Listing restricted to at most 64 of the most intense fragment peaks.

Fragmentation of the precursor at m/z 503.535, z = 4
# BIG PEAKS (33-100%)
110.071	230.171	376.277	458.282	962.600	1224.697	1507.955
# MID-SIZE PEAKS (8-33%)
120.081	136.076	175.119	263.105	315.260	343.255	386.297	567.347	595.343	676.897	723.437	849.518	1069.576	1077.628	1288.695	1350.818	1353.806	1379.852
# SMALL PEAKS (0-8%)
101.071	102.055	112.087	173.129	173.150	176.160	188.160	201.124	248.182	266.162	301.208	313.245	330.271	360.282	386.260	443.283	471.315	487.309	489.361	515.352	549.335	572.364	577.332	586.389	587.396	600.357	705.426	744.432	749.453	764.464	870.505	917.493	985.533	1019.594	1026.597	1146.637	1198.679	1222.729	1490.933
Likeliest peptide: LDHK(tmt)FDLM(ox)YAK(tmt)R
Confidence: 45%
Annotation: 110.071 is immonium H, 112.087 is immonium R-NH3, 120.081 is immonium F, 136.076 is immonium Y, 175.119 is y1, 201.124 is a2, 230.171 is whole tag, 515.352 is y2-NH3, 586.389 is y3-NH3, 705.426 is b4-H2O, 723.437 is b4, 749.453 is y4-NH3, 849.518 is y5-CH4SO, 870.505 is b5, 962.600 is y6-CH4SO, 985.533 is b6, 1026.597 is y6, 1077.628 is y7-CH4SO, 1224.697 is y8-CH4SO, 1288.695 is y8

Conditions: Origin (species): Homo sapiens. Conditions of this sample: strain: iPSC line with NKX2-1 GFP and SFTPC tdTomato reporters; material: iPSC-derived alveolar epithelial type 2 cells; genotype: doxycycline-inducible KRAS G12D in AAVS1; extract: whole proteome; tmt mix: doxycycline vs vehicle. The peptides come from proteins digested with trypsin. Mass spectrometer used: Q Exactive HF-X. These are deconvoluted peaks, so an ion of higher charge, the precursor included, can appear at its 1+ m/z.